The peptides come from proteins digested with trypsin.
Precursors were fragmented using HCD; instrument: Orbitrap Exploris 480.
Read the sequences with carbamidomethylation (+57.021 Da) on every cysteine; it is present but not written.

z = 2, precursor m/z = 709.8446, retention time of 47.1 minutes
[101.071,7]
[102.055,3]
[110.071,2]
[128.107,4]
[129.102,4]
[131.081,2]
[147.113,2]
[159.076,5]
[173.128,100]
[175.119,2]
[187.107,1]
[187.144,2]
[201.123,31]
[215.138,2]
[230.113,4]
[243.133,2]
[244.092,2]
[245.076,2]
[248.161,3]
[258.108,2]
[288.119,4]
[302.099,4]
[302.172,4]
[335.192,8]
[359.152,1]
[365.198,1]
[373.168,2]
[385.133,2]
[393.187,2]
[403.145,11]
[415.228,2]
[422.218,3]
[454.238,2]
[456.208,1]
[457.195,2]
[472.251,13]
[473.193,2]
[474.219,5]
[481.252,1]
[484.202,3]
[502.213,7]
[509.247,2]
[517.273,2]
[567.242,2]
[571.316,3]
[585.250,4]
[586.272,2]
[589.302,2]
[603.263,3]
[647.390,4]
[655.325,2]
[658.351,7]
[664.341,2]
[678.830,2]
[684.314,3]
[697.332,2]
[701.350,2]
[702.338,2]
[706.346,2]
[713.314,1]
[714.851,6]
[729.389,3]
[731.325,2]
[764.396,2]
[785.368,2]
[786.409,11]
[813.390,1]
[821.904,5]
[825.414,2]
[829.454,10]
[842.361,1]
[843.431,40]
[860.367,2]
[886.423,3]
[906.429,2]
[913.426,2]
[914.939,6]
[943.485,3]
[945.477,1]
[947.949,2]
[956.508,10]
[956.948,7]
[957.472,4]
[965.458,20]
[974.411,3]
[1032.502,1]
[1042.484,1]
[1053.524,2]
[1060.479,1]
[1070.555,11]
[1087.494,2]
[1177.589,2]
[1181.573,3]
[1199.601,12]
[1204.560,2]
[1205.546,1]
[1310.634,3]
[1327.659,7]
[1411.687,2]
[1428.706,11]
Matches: {"LTGDSSNNIDLNR": 0.90}
Formula: C56H95N19O24
Monoisotopic mass: 1417.6797 Da
Precursor mass error: -3.6 ppm
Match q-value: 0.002
Measured neutral mass: 1417.675 Da
Order not shown by the fragments: L1-T2, G3-D4, S6-I9, D10-N12
Marked peaks: y1 (175.119), y4 (517.273), y8 (945.477), y9 (1032.502), y11 (1204.560), b2 (215.138), b5 (474.219), b5-H2O (456.208), a2 (187.144)
Apparently also in the isolation window: TVTGEDVTQENLGGASVHSTK, 3+, precursor 710.68. Ions: y1 (147.113), b2 (201.123), y2 (248.161), b3 (302.172), y3 (335.192), y4 (472.251), y5 (571.316), b6 (603.263), y6 (658.351), y7 (729.389), y8 (786.409), y9 (843.431), b10 (1060.479), y11 (1070.555), y12 (1199.601), y13 (1327.659), y14 (1428.706)